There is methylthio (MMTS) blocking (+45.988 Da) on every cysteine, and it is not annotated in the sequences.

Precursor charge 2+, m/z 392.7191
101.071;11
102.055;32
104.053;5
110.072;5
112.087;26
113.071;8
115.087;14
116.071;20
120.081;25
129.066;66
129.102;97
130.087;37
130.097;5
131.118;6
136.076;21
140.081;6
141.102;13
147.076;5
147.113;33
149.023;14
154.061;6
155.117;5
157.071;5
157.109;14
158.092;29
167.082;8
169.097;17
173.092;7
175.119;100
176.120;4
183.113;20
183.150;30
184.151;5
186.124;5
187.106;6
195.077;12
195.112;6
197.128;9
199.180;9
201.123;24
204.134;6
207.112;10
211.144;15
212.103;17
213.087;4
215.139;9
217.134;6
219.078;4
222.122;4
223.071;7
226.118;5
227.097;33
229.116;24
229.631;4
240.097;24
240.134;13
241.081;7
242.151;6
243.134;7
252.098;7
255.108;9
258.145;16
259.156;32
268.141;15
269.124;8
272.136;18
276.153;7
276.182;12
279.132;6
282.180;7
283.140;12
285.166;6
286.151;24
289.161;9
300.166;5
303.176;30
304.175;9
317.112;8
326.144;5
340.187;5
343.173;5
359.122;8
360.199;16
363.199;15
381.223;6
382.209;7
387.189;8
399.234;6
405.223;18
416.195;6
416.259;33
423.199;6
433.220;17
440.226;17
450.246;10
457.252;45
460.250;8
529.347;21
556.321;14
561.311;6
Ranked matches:
#1 IDVPANR: 0.98
Mods: none
Elemental formula: C33H57N11O11
Error: -0.3 ppm
Explained intensity: 24%
Bond coverage: 5 of 6
From protein: Phenylalanine--tRNA ligase beta subunit (FARSB, Q9NSD9)
Protein positions: 65-71
Order not shown by the fragments: I1-D2
Fragment matches: {"175.119": "y1", "457.252": "y4", "158.092": "y1-NH3", "112.087": "immonium R-NH3", "229.116": "b2", "201.123": "a2", "272.136": "y2-NH3", "440.226": "y4-NH3", "360.199": "y3", "157.109": "y1-H2O", "556.321": "y5", "283.140": "internal PAN", "289.161": "y2", "382.209": "internal VPAN", "343.173": "y3-NH3", "176.120": "y1 M+1"}

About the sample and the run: The biological source of the sample is Homo sapiens. Recorded for this sample: strain: HEK293T; material: whole-cell lysate; extract: none (whole-cell digest); pool: Control-PEROXO and HA-PEROXO cells combined, high pH fractionated. The peptides result from digestion with trypsin. Instrument: Q Exactive HF-X.